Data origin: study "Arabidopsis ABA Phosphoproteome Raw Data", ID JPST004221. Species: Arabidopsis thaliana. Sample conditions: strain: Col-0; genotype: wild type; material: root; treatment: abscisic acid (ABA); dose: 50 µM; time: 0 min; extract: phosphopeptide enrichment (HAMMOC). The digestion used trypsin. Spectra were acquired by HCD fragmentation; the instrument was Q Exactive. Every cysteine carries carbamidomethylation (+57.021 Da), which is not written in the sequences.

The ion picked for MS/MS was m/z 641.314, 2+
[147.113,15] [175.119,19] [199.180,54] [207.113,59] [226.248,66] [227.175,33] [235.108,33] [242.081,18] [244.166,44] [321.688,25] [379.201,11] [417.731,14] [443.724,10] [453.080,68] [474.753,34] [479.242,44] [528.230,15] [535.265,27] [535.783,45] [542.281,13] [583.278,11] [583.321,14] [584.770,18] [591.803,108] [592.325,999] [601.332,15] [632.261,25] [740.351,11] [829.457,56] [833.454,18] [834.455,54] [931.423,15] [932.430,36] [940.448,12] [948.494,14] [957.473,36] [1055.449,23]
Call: ILAEDES(+79.97)LRR
Estimated probability: 0.99
Elemental formula: C50H89N16O21P; Share of listed intensity explained: 64%; Bond coverage: 4 of 9; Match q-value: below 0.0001
Ion assignments:
[147.113,15][?] [175.119,19][y1+] [199.180,54][a2+] [207.113,59][?] [226.248,66][?] [227.175,33][b2+] [235.108,33][?] [242.081,18][?] [244.166,44][?] [321.688,25][y5-H3PO4++] [379.201,11][y6-H3PO4++] [417.731,14][?] [443.724,10][y7-H3PO4++] [453.080,68][?] [474.753,34][?] [479.242,44][y8-H3PO4++] [528.230,15][y8++] [535.265,27][?] [535.783,45][y9-H3PO4++] [542.281,13][b5+] [583.278,11][?] [583.321,14][?] [584.770,18][y9++] [591.803,108][?] [592.325,999][prec-H3PO4++] [601.332,15][?] [632.261,25][?] [740.351,11][y5+] [829.457,56][?] [833.454,18][?] [834.455,54][?] [931.423,15][?] [932.430,36][?] [940.448,12][?] [948.494,14][?] [957.473,36][y8-H3PO4+] [1055.449,23][y8+]